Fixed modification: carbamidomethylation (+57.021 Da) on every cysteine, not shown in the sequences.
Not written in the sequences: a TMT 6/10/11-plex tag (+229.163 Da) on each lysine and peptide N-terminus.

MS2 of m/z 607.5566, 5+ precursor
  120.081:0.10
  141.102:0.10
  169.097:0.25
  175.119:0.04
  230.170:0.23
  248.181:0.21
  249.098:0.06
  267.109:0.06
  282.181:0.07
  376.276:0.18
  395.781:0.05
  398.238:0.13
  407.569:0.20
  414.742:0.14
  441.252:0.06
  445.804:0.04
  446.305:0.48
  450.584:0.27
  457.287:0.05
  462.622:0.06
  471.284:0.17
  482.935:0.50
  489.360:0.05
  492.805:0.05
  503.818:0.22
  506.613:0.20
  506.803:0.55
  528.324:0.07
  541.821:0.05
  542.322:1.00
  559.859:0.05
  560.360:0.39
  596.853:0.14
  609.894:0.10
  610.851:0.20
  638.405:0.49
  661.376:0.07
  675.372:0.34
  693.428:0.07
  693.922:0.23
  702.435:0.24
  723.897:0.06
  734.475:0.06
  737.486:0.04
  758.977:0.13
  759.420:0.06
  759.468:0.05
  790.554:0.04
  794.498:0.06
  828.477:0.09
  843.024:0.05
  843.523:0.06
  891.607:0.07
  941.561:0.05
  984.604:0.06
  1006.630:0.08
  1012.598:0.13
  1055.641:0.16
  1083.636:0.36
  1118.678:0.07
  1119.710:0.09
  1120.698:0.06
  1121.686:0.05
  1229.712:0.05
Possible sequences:
- RLEAELAAHEPAIQGVLDTGKK (confidence 99%)
Calculated monoisotopic mass: 3032.7591 Da; Error: -4.1 ppm; Bonds covered: 16 of 21; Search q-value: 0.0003; Source protein: Spectrin alpha chain, non-erythrocytic 1 (SPTAN1, Q13813); Protein's organism: Homo sapiens; Precursor neutral mass: 3032.747 Da
Fragment matches:
  120.081:0.10 = ?
  141.102:0.10 = internal-PA-CO
  169.097:0.25 = internal-PA
  175.119:0.04 = ?
  230.170:0.23 = intact tag
  248.181:0.21 = ?
  249.098:0.06 = internal-HE-H2O
  267.109:0.06 = internal-HE
  282.181:0.07 = internal-PAI
  376.276:0.18 = y1
  395.781:0.05 = y3^2
  398.238:0.13 = internal-IQGV
  407.569:0.20 = b9^3
  414.742:0.14 = b5^2
  441.252:0.06 = ?
  445.804:0.04 = ?
  446.305:0.48 = y4^2
  450.584:0.27 = b10^3
  457.287:0.05 = ?
  462.622:0.06 = ?
  471.284:0.17 = b6^2
  482.935:0.50 = b11^3
  489.360:0.05 = ?
  492.805:0.05 = ?
  503.818:0.22 = y5^2
  506.613:0.20 = b12^3
  506.803:0.55 = b7^2
  528.324:0.07 = ?
  541.821:0.05 = ?
  542.322:1.00 = b8^2
  559.859:0.05 = ?
  560.360:0.39 = y6^2
  596.853:0.14 = ?
  609.894:0.10 = y7^2
  610.851:0.20 = b9^2
  638.405:0.49 = y8^2
  661.376:0.07 = ?
  675.372:0.34 = b10^2
  693.428:0.07 = y9-H2O^2
  693.922:0.23 = y9-NH3^2
  702.435:0.24 = y9^2
  723.897:0.06 = b11^2
  734.475:0.06 = ?
  737.486:0.04 = ?
  758.977:0.13 = y10^2
  759.420:0.06 = b12^2
  759.468:0.05 = ?
  790.554:0.04 = y3
  794.498:0.06 = y11^2
  828.477:0.09 = b5
  843.024:0.05 = y12^2
  843.523:0.06 = y12^2 13C
  891.607:0.07 = y4
  941.561:0.05 = b6
  984.604:0.06 = a7
  1006.630:0.08 = y5
  1012.598:0.13 = b7
  1055.641:0.16 = a8
  1083.636:0.36 = b8
  1118.678:0.07 = ?
  1119.710:0.09 = y6
  1120.698:0.06 = ?
  1121.686:0.05 = ?
  1229.712:0.05 = ?

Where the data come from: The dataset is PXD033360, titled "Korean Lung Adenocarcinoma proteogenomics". Material from Homo sapiens was analysed. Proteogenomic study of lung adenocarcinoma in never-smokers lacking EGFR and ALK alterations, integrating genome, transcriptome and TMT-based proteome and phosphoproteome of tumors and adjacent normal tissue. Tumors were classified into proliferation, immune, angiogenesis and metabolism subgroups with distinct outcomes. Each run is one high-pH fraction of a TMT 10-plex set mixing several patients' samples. Sample details: material: lung tissue; clinical group: never-smoker lung adenocarcinoma without EGFR or ALK alteration; extract: tryptic peptides, high-pH reversed-phase fraction, global proteome; fraction: 20. Peptides were generated by digestion with trypsin. How were the spectra acquired? On Q Exactive, using HCD.